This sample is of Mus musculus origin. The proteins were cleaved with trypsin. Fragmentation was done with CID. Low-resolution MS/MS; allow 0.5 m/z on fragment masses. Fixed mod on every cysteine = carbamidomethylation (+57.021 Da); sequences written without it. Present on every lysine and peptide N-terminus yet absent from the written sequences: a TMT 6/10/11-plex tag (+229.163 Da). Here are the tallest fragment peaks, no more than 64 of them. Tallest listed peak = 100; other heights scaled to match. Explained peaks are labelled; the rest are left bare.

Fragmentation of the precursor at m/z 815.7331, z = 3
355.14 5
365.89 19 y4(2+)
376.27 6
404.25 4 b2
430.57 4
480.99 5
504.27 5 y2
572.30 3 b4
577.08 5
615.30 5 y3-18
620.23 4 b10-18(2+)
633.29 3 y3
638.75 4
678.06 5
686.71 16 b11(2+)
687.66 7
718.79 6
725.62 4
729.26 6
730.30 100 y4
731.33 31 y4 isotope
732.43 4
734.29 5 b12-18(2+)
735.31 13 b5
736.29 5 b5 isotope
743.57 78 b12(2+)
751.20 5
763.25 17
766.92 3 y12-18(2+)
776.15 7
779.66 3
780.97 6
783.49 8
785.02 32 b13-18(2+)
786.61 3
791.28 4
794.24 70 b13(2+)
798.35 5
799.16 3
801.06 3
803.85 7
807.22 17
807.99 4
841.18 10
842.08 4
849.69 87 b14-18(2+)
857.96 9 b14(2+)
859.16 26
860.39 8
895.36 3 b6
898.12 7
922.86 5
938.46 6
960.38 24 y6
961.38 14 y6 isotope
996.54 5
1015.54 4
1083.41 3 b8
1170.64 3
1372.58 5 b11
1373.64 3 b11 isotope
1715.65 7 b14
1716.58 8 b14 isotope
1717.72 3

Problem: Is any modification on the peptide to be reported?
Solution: Modifications to report: none.

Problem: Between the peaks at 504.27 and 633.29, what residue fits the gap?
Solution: Here the gap is 129.02, a match for glutamate (E) with its residue mass of 129.04.

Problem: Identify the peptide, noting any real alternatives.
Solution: SSPAYCTSSSDITEPEQK 0.99

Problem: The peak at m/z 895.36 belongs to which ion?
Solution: The ion at m/z 895.36 is b6, corresponding to the first 6 residues (SSPAYC), charge 1+.